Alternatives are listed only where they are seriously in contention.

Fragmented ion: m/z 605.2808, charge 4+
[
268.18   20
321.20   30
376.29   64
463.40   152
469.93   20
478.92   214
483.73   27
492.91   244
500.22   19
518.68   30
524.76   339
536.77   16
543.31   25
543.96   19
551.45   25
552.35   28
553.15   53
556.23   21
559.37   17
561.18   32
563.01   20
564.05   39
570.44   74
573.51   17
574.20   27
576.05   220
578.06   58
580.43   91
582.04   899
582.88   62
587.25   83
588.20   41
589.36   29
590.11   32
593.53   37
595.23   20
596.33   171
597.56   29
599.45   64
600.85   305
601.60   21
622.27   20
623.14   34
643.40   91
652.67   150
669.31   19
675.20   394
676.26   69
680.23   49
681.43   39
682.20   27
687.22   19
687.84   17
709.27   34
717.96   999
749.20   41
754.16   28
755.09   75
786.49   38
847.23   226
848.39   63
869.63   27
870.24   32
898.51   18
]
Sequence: (+229.16)-EGGSDGDHPEREGGEGC(+57.02)SK(+229.16)
Confidence: 99%
Next best: nothing close
PTMs: a TMT 6/10/11-plex tag on the N-terminus, carbamidomethylation on C17 and a TMT 6/10/11-plex tag on K19; Calculated mass: 2417.0919 Da; Precursor mass error: +0.9 ppm; Explained intensity: 67%; Backbone bonds with an ion: 6 of 18; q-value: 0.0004; Source protein: 17S U2 SnRNP complex component HTATSF1 (Htatsf1, Q8BGC0); Taxon: Mus musculus; Order taken from the database: E1-D5, G6-D7, P9-E15, G16-C17
Peak annotations:
m/z 376.29: y1
m/z 463.40: y2
m/z 478.92: y11(3+)
m/z 492.91: b8(2+)
m/z 524.76: y12(3+)
m/z 580.43: b15(3+)
m/z 582.04: y14(3+)
m/z 600.85: precursor-H2O(4+)
m/z 652.67: b17(3+)
m/z 675.20: b5
m/z 676.26: b5 13C
m/z 680.23: y4
m/z 717.96: y11(2+)
m/z 847.23: b7

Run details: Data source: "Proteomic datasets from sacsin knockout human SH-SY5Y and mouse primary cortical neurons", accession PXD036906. The sample originates from Mus musculus. The digesting enzyme was trypsin. Frag. method: CID. Fragment masses are of low resolution, good to about 0.5 m/z.